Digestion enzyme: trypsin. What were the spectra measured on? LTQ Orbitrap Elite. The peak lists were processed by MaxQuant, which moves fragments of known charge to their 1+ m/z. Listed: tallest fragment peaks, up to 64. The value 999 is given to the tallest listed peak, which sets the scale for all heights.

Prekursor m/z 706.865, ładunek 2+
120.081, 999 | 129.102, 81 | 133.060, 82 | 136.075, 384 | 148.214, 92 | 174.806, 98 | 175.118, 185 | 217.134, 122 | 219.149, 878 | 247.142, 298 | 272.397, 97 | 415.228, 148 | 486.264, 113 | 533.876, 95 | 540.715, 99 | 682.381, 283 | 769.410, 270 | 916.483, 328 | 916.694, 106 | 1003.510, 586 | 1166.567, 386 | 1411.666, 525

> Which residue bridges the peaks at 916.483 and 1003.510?
The distance between the peaks is 87.027, which fits the residue mass of serine (S), 87.032.

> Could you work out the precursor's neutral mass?
By the relation M = (m/z − 1.00728) × 2, M is 1411.715 Da.

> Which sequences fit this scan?
FVYSFSPVAGPNK
Probability correct: 99%
Alternative assignments: none found

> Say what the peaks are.
mz,ion
415.228,y4
486.264,y5
682.381,y7
769.410,y8
916.483,y9
1003.510,y10
1166.567,y11
247.142,b2
129.102,y1-H2O
219.149,a2
120.081,F immonium
136.075,Y immonium

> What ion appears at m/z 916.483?
m/z 916.483 = y9; the last 9 residues (FSPVAGPNK), charge 1+.

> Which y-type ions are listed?
y4, y5, y7, y8, y9, y10 and y11.